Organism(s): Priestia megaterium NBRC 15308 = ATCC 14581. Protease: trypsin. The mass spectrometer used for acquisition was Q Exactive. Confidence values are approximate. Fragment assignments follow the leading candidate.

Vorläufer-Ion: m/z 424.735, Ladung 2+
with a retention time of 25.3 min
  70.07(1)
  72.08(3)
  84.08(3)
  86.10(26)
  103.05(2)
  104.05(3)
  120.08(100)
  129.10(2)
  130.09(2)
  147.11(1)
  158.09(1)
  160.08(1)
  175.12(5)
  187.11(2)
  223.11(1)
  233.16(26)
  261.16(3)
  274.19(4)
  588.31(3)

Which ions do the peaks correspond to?
175.12 -> y1 | 274.19 -> y2 | 588.31 -> y5 | 261.16 -> b2 | 158.09 -> y1-NH3 | 233.16 -> a2 | 72.08 -> imm V | 86.10 -> imm L/I | 120.08 -> imm F

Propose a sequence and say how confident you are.
FLANEVR
Reliability: 0.90
Could also be: none found

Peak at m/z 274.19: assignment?
That's y2 at m/z 274.19, in other words the last 2 residues (VR), charge 1+.

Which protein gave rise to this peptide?
ATP synthase subunit delta (atpH, A0A0B6A7Z2), residues 98 to 104.

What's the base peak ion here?
What appears at m/z 120.08 is imm F, namely the immonium ion of phenylalanine.